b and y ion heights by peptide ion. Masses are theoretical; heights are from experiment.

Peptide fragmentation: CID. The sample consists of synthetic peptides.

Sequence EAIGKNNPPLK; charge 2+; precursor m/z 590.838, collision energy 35
-----
1. 201.0870;11 "b2"
2. 260.1969;2 "y2"
3. 314.1711;4 "b3"
4. 357.2496;13 "y3"
5. 371.1925;2 "b4"
6. 405.7452;5 "y7^2"
7. 434.2560;44 "y8^2"
8. 454.3024;65 "y4"
9. 461.2431;1 "b9^2"
10. 490.7980;100 "y9^2"
11. 499.2875;3 "b5"
12. 517.7851;2 "b10^2"
13. 526.3166;44 "y10^2"
14. 568.3453;14 "y5"
15. 613.3304;2 "b6"
16. 682.3882;55 "y6"
17. 727.3734;20 "b7"
18. 810.4832;13 "y7"
19. 824.4261;5 "b8"
20. 867.5047;74 "y8"
21. 921.4789;1 "b9"
22. 980.5887;8 "y9"
23. 1034.5629;10 "b10"
-----

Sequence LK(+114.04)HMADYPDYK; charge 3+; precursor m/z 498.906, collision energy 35
-----
1. 147.1128;2 "y1"
2. 213.1052;15 "y3^2"
3. 247.1477;2 "b3^2"
4. 261.6316;3 "y4^2"
5. 310.1761;79 "y2"
6. 312.6679;2 "b4^2"
7. 343.1632;2 "y5^2"
8. 348.1865;16 "b5^2"
9. 356.2292;3 "b2"
10. 405.7000;16 "b6^2"
11. 425.2031;2 "y3"
12. 487.2317;45 "b7^2"
13. 493.2881;7 "b3"
14. 522.2559;13 "y4"
15. 535.7581;5 "b8^2"
16. 570.2449;8 "y9^2"
17. 593.2715;100 "b9^2"
18. 624.3286;3 "b4"
19. 674.8032;5 "b10^2"
20. 685.3192;11 "y5"
21. 691.3139;16 "y10^2"
22. 695.3657;5 "b5"
23. 800.3461;12 "y6"
24. 810.3927;4 "b6"
25. 871.3832;3 "y7"
26. 973.4560;12 "b7"
-----

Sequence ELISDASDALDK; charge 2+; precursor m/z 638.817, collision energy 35
-----
1. 243.1339;22 "b2"
2. 262.1397;12 "y2"
3. 356.2180;10 "b3"
4. 375.2238;8 "y3"
5. 443.2500;4 "b4"
6. 446.2609;8 "y4"
7. 461.2116;3 "y9^2"
8. 517.7537;28 "y10^2"
9. 558.2770;6 "b5"
10. 561.2878;15 "y5"
11. 574.2957;3 "y11^2"
12. 629.3141;50 "b6"
13. 648.3199;38 "y6"
14. 716.3461;3 "b7"
15. 719.3570;33 "y7"
16. 831.3730;2 "b8"
17. 834.3840;35 "y8"
18. 902.4102;3 "b9"
19. 921.4160;100 "y9"
20. 1015.4942;5 "b10"
21. 1034.5000;44 "y10"
22. 1130.5211;4 "b11"
23. 1147.5841;1 "y11"
-----

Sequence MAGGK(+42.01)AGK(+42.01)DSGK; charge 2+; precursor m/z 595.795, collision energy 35
-----
1. 203.0849;8 "b2"
2. 204.1343;3 "y2"
3. 260.1064;4 "b3"
4. 291.1663;16 "y3"
5. 317.1278;3 "b4"
6. 406.1932;20 "y4"
7. 437.7351;7 "y8^2"
8. 466.2458;4 "y9^2"
9. 487.2333;29 "b5"
10. 494.7565;52 "y10^2"
11. 530.2751;33 "y11^2"
12. 558.2704;27 "b6"
13. 576.2988;8 "y5"
14. 615.2919;4 "b7"
15. 633.3203;85 "y6"
16. 704.3574;100 "y7"
17. 785.3975;11 "b8"
18. 874.4629;12 "y8"
19. 900.4244;17 "b9"
20. 931.4843;11 "y9"
21. 987.4564;5 "b10"
22. 988.5058;48 "y10"
23. 1044.4779;3 "b11"
24. 1059.5430;8 "y11"
-----

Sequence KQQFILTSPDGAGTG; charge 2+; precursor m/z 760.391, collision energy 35
-----
1. 234.1084;1 "y3"
2. 257.1608;1 "b2"
3. 362.1670;4 "y5"
4. 385.2194;2 "b3"
5. 532.2878;9 "b4"
6. 574.2467;86 "y7"
7. 643.8406;9 "b12^2"
8. 645.3719;93 "b5"
9. 661.2787;92 "y8"
10. 672.3513;12 "b13^2"
11. 722.8752;54 "b14^2"
12. 859.5036;100 "b7"
13. 875.4105;85 "y10"
14. 946.5356;74 "b8"
15. 988.4946;12 "y11"
16. 1043.5884;1 "b9"
17. 1135.5630;5 "y12"
18. 1158.6154;12 "b10"
19. 1215.6368;4 "b11"
20. 1263.6216;3 "y13"
21. 1286.6740;15 "b12"
22. 1343.6954;2 "b13"
-----